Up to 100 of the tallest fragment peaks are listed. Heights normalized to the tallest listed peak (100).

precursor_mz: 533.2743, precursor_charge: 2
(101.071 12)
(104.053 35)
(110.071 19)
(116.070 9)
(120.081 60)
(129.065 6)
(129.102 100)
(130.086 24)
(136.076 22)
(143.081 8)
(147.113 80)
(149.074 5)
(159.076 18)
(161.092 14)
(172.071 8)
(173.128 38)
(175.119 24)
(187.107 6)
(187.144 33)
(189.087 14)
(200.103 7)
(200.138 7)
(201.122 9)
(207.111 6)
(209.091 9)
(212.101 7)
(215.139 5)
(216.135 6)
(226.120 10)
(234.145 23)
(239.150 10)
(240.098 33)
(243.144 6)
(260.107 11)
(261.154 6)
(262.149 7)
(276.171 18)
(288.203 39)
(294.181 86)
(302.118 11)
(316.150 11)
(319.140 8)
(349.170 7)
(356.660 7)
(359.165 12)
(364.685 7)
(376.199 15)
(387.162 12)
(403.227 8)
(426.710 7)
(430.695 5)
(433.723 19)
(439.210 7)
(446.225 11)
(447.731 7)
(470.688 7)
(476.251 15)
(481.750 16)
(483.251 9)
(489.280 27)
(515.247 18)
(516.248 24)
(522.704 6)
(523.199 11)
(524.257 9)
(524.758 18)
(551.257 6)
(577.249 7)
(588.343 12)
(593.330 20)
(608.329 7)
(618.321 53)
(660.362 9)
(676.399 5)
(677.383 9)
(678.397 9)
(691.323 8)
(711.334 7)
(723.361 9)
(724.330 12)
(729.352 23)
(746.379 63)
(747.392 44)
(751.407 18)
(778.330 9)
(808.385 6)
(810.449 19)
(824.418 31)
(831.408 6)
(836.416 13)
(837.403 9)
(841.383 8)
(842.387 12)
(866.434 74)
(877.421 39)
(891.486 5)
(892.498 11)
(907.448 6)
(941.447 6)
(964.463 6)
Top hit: NGFSKEDLR (0.90)
Mods: none
Chemical formula: C45H72N14O16
Calculated monoisotopic mass: 1064.5251 Da
Intensity explained: 20%
Bonds covered: 7 of 8
Protein's organism: Cellulophaga lytica
Identified fragments: 175.119 = y1+, 288.203 = y2+, 403.227 = y3+, 660.362 = y5+, 747.392 = y6+, 447.731 = y7++, 476.251 = y8++, 172.071 = b2+, 319.140 = b3+, 778.330 = b7+, 515.247 = y4-NH3+, 877.421 = y7-NH3+, 302.118 = b3-NH3+, 516.248 = b5-H2O+, 524.257 = precursor-H2O++, 524.758 = precursor-NH3++, 120.081 = imm F

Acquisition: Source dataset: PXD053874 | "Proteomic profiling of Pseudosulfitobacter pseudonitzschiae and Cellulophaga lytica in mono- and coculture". The study covers Cellulophaga lytica and Pseudosulfitobacter pseudonitzschiae. Recorded for this sample: material: cells from agar colonies; medium: RMAR agar (1.2% agar). The proteins had been digested by trypsin. Run on Orbitrap Exploris 480, fragmented with HCD.